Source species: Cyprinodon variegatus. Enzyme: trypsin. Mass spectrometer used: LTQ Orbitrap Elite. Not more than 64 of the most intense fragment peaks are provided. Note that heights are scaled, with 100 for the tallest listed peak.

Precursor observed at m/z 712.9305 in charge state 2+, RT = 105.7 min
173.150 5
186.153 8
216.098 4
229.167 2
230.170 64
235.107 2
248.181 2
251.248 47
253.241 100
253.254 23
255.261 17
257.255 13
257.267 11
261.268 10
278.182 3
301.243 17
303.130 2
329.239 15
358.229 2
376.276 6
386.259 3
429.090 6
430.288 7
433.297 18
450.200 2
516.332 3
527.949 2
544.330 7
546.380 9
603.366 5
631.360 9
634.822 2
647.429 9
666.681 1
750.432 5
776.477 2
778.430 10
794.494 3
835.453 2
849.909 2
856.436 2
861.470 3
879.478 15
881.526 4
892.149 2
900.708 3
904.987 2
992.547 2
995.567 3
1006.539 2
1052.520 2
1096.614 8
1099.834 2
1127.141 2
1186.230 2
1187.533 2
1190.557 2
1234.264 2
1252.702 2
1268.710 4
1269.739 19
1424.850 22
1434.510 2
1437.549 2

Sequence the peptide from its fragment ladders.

Precursor neutral mass is 1423.846 Da (m/z 712.9305, charge state 2+).

y-ion ladder, read starting at the C-terminus, from H2O plus a proton (19.018):
y1 376.276: +357.258 = K(+229.16)
y2 433.297: +57.021 = G
y3 546.380: +113.083 = L/I
y 881.526: +335.146 = a gap, not read here
y 995.567: +114.041 = N
y 1096.614: +101.047 = T
Remainder from the last y ion to MH+: 328.24 = V with the terminal +229.16

b-ion series, N-terminus onward, starting at 1.007 (a proton):
b1 329.239: +328.232 = V with the terminal +229.16
b2 430.288: +101.049 = T
b3 544.330: +114.042 = N
b 879.478: +335.148 = a gap, not read here
Between the last b ion and the whole peptide (MH+ - H2O): 527.37 = a gap, not read here

What the steps support is (+229.16)-VTN<335.148>LGK(+229.16); they leave the rest open. L is written for L/I.

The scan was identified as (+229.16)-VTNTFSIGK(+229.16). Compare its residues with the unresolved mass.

335.148: TFS, 335.148 by calculation
The whole peptide comes to 1423.844 Da, against 1423.846 measured.

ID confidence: 99%
Fragment assignments: 230.170 (tag ion), 301.243 (a1), 329.239 (b1), 376.276 (y1), 430.288 (b2), 433.297 (y2), 450.200 (NTFS internal), 516.332 (a3), 544.330 (b3), 546.380 (y3), 861.470 (b6-H2O), 879.478 (b6), 881.526 (y6), 995.567 (y7), 1096.614 (y8), 1424.850 (precursor)